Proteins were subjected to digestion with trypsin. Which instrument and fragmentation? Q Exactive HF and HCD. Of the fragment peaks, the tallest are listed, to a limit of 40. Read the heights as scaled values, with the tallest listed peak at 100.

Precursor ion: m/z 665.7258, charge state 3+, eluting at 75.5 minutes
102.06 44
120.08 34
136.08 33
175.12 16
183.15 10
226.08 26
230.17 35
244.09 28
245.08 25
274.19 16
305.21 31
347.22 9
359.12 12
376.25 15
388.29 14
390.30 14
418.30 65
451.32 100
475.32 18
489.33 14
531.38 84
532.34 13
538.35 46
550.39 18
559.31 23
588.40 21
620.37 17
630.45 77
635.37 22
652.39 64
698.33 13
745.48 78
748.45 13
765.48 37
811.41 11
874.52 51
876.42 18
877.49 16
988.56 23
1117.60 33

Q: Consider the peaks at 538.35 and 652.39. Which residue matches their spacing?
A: Gap of 114.04 observed, consistent with residue mass 114.04 for asparagine (N).

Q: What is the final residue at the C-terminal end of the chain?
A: Lysine, written K.

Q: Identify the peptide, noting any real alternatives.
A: [TMTpro]-ILVDENEILNSK[TMTpro], near certain, 99%

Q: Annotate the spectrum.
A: 451.32 [y_1], 538.35 [y_2], 652.39 [y_3], 765.48 [y_4], 418.30 [b_1], 531.38 [b_2], 630.45 [b_3], 745.48 [b_4], 874.52 [b_5], 988.56 [b_6], 1117.60 [b_7], 635.37 [y_3-NH3], 748.45 [y_4-NH3], 390.30 [a_1], 226.08 [int EN-H2O], 244.09 [int EN], 245.08 [int DE], 359.12 [int DEN], 102.06 [Imm-E], 305.21 [whole tag]

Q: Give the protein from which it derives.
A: Interactor of constitutive active ROPs 2, chloroplastic (ICR2, Q9ZQC5), residues 372 to 383; number of other genes with the same peptide: 3.